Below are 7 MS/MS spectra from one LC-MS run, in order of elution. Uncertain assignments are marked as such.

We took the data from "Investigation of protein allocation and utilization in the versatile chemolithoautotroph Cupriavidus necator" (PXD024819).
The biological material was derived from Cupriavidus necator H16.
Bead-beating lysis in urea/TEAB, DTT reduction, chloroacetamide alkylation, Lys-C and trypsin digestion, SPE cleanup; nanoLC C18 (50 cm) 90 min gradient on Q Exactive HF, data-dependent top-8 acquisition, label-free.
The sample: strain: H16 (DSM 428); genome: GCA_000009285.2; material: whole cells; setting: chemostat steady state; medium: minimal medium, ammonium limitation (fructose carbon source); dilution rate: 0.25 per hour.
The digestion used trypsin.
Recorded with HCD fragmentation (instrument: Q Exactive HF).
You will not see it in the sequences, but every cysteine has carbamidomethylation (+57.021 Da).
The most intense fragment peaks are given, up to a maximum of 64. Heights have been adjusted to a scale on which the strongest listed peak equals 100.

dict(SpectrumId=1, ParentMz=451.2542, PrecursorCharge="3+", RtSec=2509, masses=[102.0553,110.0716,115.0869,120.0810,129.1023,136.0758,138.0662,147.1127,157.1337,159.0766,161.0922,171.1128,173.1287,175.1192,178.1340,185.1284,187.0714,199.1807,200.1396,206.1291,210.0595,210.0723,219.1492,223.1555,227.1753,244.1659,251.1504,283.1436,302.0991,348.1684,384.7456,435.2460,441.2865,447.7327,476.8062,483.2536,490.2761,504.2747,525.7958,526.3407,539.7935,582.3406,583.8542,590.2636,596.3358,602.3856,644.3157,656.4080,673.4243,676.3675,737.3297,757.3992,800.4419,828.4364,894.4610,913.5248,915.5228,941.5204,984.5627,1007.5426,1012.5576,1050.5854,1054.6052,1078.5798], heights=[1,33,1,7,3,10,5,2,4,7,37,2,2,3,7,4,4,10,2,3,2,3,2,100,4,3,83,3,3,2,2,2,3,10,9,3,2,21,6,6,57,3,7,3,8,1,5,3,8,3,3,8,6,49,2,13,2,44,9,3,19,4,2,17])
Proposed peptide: HIPNRFELALAA
ID confidence: likely
Observed mass: 1350.741 Da
What each peak is: E immonium = 102.0553, H immonium = 110.0716, F immonium = 120.0810, internal LA-CO = 157.1337, y2 = 161.0922, internal LA = 185.1284, a2 = 223.1555, b2 = 251.1504, b7++ = 447.7327, b8++ = 504.2747, b9++ = 539.7935, b10++ = 596.3358, internal PNRFE = 644.3157, internal PNRFEL = 757.3992, b7 = 894.4610, b8 = 1007.5426, a9 = 1050.5854, b9 = 1078.5798

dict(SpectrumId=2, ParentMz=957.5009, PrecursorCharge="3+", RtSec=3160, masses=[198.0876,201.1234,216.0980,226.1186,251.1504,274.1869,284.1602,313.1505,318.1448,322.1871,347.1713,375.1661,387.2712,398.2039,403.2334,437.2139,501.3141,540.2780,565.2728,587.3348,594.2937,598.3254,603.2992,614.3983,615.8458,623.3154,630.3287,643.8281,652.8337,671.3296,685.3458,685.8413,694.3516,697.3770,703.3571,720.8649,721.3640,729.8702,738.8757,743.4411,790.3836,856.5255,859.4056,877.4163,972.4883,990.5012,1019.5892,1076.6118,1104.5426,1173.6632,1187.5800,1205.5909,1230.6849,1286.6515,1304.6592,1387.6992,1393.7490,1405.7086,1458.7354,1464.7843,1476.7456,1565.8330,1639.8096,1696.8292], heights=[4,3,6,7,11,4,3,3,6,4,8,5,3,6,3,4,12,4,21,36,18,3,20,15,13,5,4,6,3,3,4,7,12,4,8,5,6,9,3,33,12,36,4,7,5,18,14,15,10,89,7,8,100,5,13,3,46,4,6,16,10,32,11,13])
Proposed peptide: LHADQPQSLNTVTAYGPGYIEINLVR via the M+1 peak
ID confidence: confident
Observed mass: 2869.481 Da (M+1 peak)
What each peak is: internal QS-H2O = 198.0876, internal SL = 201.1234, internal QS = 216.0980, internal QP = 226.1186, b2 = 251.1504, y2 = 274.1869, internal PQS = 313.1505, internal YGP = 318.1448, b3 = 322.1871, internal YGPG = 375.1661, y3 = 387.2712, b4 = 437.2139, y4 = 501.3141, internal PQSLN = 540.2780, b5 = 565.2728, y10++ = 587.3348, b11-H2O++ = 594.2937, b11++ = 603.2992, y5 = 614.3983, y11++ = 615.8458, b12-H2O++ = 643.8281, b12++ = 652.8337, b13-H2O++ = 694.3516, y12++ = 697.3770, b13++ = 703.3571, b14-H2O++ = 729.8702, b14++ = 738.8757, y6 = 743.4411, b7 = 790.3836, y7 = 856.5255, b8-H2O = 859.4056, b8 = 877.4163, b9-H2O = 972.4883, b9 = 990.5012, y8 = 1019.5892, y9 = 1076.6118, b10 = 1104.5426, y10 = 1173.6632, b11-H2O = 1187.5800, b11 = 1205.5909, y11 = 1230.6849, b12-H2O = 1286.6515, b12 = 1304.6592, b13-H2O = 1387.6992, y12 = 1393.7490, b13 = 1405.7086, b14-H2O = 1458.7354, y13 = 1464.7843, b14 = 1476.7456, y14 = 1565.8330, b15 = 1639.8096, b16 = 1696.8292

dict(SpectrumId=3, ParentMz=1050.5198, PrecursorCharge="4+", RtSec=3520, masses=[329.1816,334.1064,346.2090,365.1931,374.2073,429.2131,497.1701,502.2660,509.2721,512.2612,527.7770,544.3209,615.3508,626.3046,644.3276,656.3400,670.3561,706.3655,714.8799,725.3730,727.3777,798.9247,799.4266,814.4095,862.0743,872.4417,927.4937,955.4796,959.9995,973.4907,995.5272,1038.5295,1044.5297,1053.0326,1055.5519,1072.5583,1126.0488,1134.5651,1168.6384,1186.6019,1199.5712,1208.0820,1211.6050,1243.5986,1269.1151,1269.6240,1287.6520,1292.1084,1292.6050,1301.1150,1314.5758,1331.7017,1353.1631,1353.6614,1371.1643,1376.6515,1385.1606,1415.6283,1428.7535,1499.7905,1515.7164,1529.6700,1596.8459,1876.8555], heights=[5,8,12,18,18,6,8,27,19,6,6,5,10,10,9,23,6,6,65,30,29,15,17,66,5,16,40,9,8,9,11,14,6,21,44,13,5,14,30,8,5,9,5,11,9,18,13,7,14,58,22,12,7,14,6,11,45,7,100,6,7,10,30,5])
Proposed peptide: VHQFNVFTVNTPVQHGLADYM(ox)ADPAPYLQLSAFYQAK via the M+2 peak
ID confidence: confident
Observed mass: 4198.050 Da (M+2 peak)
What each peak is: y3-NH3 = 329.1816, internal M(ox)AD = 334.1064, y3 = 346.2090, b3 = 365.1931, internal PYL = 374.2073, internal PAPY = 429.2131, internal ADYM(ox) = 497.1701, internal PYLQ = 502.2660, y4 = 509.2721, b4 = 512.2612, b9-H2O++ = 527.7770, internal PYLQL = 615.3508, b5 = 626.3046, b11++ = 644.3276, y5 = 656.3400, internal PAPYLQ = 670.3561, y12-NH3++ = 706.3655, y12++ = 714.8799, b6 = 725.3730, y6 = 727.3777, y14++ = 798.9247, y14++ M+1 = 799.4266, y7 = 814.4095, b7 = 872.4417, y8 = 927.4937, b8-H2O = 955.4796, b17++ = 959.9995, b8 = 973.4907, b18++ = 995.5272, y9-NH3 = 1038.5295, b19++ = 1053.0326, y9 = 1055.5519, b9 = 1072.5583, b20-NH3++ = 1126.0488, b20++ = 1134.5651, y10 = 1168.6384, b10 = 1186.6019, b21-NH3++ = 1199.5712, b21++ = 1208.0820, b22++ = 1243.5986, b11 = 1287.6520, b23-H2O++ = 1292.1084, b23-NH3++ = 1292.6050, b23++ = 1301.1150, y11 = 1331.7017, b25-NH3++ = 1376.6515, b25++ = 1385.1606, y12 = 1428.7535, y13 = 1499.7905, y14 = 1596.8459

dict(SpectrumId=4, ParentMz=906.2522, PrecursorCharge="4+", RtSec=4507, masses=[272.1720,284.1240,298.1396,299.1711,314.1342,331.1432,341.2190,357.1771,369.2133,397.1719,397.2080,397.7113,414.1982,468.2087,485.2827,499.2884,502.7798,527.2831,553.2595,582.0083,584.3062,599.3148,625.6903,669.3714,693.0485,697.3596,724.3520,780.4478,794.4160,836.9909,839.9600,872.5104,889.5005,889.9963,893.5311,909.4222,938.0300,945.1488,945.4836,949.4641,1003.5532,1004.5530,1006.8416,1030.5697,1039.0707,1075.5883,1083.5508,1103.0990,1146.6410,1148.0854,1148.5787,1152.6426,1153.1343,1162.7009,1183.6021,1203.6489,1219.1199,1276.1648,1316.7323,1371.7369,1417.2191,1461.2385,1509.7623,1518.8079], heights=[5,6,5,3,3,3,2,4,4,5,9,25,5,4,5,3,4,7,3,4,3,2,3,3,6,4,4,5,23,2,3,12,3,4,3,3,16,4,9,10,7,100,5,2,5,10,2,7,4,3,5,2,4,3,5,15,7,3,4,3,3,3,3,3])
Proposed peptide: LDQGIGPVLLRPGAITAAMMAQVLGAAPLPPDAAAPR via the M+2 peak
ID confidence: confident
Observed mass: 3620.980 Da (M+2 peak)
What each peak is: y2 = 272.1720, internal PDA = 284.1240, internal QGI = 299.1711, internal MAQ = 331.1432, internal QVL = 341.2190, b3 = 357.1771, b4-NH3 = 397.1719, y8++ = 397.7113, b4 = 414.1982, y5 = 485.2827, a5 = 499.2884, y10++ = 502.7798, b5 = 527.2831, b6 = 584.3062, y7 = 697.3596, y8 = 794.4160, b17++ = 836.9909, b18++ = 872.5104, b19++ = 938.0300, b20++ = 1003.5532, y10 = 1004.5530, b21++ = 1039.0707, y11 = 1075.5883, b22++ = 1103.0990, b23++ = 1152.6426, b23++ M+1 = 1153.1343, b11 = 1162.7009, y13 = 1203.6489, y14 = 1316.7323

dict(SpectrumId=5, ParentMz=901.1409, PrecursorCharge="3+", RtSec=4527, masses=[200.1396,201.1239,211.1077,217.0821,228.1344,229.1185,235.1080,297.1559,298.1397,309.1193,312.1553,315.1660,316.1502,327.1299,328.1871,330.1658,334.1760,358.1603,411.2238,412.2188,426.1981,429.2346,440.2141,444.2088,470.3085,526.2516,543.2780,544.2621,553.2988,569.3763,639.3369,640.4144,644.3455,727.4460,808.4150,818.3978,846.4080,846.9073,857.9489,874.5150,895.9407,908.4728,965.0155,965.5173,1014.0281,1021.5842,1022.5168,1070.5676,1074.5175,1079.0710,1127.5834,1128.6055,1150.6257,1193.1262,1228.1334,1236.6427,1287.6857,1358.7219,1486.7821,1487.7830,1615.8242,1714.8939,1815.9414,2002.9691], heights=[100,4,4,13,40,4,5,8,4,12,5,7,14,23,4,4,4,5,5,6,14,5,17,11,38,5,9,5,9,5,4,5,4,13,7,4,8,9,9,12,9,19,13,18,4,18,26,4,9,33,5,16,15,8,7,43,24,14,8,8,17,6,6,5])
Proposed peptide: NISEVLDLTVEQAHEFFSAVPVVR via the M+2 peak
ID confidence: confident
Observed mass: 2700.401 Da (M+2 peak)
What each peak is: a2 = 200.1396, internal IS = 201.1239, b2-NH3 = 211.1077, internal SE = 217.0821, b2 = 228.1344, internal EV = 229.1185, internal FS = 235.1080, b3-H2O = 297.1559, b3-NH3 = 298.1397, internal ISE-H2O = 312.1553, b3 = 315.1660, internal SEV = 316.1502, internal VLD = 328.1871, internal ISE = 330.1658, b4-H2O = 426.1981, internal ISEV = 429.2346, b4 = 444.2088, y4 = 470.3085, b5-NH3 = 526.2516, b5 = 543.2780, y5 = 569.3763, b6-NH3 = 639.3369, y6 = 640.4144, y11++ = 644.3455, y7 = 727.4460, y14++ = 808.4150, y15++ = 857.9489, y8 = 874.5150, y16++ = 908.4728, y17++ = 965.0155, y17++ M+1 = 965.5173, y9 = 1021.5842, y19-NH3++ = 1070.5676, y19++ = 1079.0710, y20++ = 1128.6055, y10 = 1150.6257, y21++ = 1193.1262, y22-NH3++ = 1228.1334, y22++ = 1236.6427, y11 = 1287.6857, y12 = 1358.7219, y13 = 1486.7821, y13 M+1 = 1487.7830, y14 = 1615.8242, y15 = 1714.8939, y16 = 1815.9414

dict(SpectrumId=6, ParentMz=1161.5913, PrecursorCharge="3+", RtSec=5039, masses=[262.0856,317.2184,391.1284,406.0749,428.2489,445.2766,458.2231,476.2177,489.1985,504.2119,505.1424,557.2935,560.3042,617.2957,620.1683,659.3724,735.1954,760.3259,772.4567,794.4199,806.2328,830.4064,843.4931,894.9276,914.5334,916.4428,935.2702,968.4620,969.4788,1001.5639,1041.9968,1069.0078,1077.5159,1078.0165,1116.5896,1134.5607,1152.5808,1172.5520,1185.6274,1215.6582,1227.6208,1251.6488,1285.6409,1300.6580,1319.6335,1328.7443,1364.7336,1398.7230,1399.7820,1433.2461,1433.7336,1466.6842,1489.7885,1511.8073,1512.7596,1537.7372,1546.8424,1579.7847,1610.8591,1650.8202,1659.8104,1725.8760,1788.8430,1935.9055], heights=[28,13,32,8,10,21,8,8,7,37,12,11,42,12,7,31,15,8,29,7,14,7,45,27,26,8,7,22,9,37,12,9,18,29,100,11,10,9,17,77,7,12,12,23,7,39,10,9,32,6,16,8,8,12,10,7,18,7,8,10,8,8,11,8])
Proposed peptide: NM(ox)EIIADLLRDPDFEFFALVDSAALVDQLGK via the M+1 peak
ID confidence: confident
Observed mass: 3481.752 Da (M+1 peak)
What each peak is: b2 = 262.0856, y3 = 317.2184, b3 = 391.1284, y4-NH3 = 428.2489, y4 = 445.2766, a4 = 476.2177, internal PDFE = 489.1985, b4 = 504.2119, y5 = 560.3042, b5 = 617.2957, y6 = 659.3724, y7 = 772.4567, b14++ = 830.4064, y8 = 843.4931, b15++ = 894.9276, y9 = 914.5334, b8 = 916.4428, b16++ = 968.4620, y10 = 1001.5639, b17++ = 1041.9968, b18-NH3++ = 1069.0078, b18++ = 1077.5159, b18++ M+1 = 1078.0165, y11 = 1116.5896, b10 = 1185.6274, y12 = 1215.6582, b11 = 1300.6580, y13 = 1328.7443, y14 = 1399.7820, y26++ = 1433.2461, y27++ = 1489.7885, y15 = 1546.8424, b14 = 1659.8104, b15 = 1788.8430, b16 = 1935.9055

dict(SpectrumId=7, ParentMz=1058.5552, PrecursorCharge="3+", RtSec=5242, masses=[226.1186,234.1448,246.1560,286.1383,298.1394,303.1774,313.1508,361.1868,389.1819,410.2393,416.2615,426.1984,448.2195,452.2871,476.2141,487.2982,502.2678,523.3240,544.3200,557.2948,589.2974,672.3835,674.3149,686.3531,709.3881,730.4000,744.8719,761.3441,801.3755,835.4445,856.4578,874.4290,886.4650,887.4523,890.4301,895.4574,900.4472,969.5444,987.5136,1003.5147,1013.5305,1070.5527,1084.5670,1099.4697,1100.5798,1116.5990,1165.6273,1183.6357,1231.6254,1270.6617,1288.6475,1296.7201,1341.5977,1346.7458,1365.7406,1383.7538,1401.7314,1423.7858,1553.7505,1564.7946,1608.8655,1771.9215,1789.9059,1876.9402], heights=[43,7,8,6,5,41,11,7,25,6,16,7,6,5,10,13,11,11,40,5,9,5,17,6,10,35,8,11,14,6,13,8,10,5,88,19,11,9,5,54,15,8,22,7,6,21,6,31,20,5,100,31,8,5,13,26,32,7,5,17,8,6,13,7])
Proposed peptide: LGLPAAGEFLDVISPQYIGDLICWGAIGAR via the M+1 peak
ID confidence: confident
Observed mass: 3172.644 Da (M+1 peak)
What each peak is: internal PQ = 226.1186, y2 = 246.1560, internal IGD = 286.1383, y3 = 303.1774, internal SPQ = 313.1508, internal PQY = 389.1819, y4 = 416.2615, internal PAAGE = 426.1984, b5 = 452.2871, internal SPQY = 476.2141, y5 = 487.2982, internal PQYI = 502.2678, b6 = 523.3240, y6 = 544.3200, internal PQYIGD = 674.3149, b8 = 709.3881, y7 = 730.4000, b9 = 856.4578, y8 = 890.4301, y16++ = 895.4574, b10 = 969.5444, y9 = 1003.5147, b11 = 1084.5670, y10 = 1116.5990, b12-H2O = 1165.6273, b12 = 1183.6357, y11 = 1231.6254, y12 = 1288.6475, b13 = 1296.7201, b14-H2O = 1365.7406, b14 = 1383.7538, y13 = 1401.7314, y14 = 1564.7946, b16 = 1608.8655, b17 = 1771.9215, y16 = 1789.9059, y17 = 1876.9402